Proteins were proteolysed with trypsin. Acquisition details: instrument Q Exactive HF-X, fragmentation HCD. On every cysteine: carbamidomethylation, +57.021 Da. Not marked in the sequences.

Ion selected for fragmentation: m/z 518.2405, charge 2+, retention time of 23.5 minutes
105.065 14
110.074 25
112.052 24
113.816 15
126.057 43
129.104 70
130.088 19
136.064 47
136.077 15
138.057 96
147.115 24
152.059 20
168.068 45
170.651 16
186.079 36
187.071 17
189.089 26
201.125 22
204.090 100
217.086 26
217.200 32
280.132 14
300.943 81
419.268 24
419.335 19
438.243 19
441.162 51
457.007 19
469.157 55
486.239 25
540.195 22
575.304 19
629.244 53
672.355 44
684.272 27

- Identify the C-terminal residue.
  Lysine, i.e. K.

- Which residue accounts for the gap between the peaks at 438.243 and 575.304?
  Peak-to-peak difference 137.061; matches histidine (H), residue mass 137.059.

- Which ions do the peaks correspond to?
  y1 +K 147.115, y4 +YAG 438.243, y5 +H 575.304, y6 +P 672.355, b2 +SE 217.086, y1-H2O 129.104, y1-NH3 130.088, a2 189.089, precursor-CH4SO++ 486.239, imm(H) 110.074, imm(Y) 136.077

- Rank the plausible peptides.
  * SEM(ox)PHYAGK, very strong

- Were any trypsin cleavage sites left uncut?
  No missed cleavages.

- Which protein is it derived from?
  Glutamate--tRNA ligase (gltX, A0AAW8RAL4, Carnobacterium divergens), residues 126 to 134.

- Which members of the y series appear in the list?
  y1, y4, y5 and y6.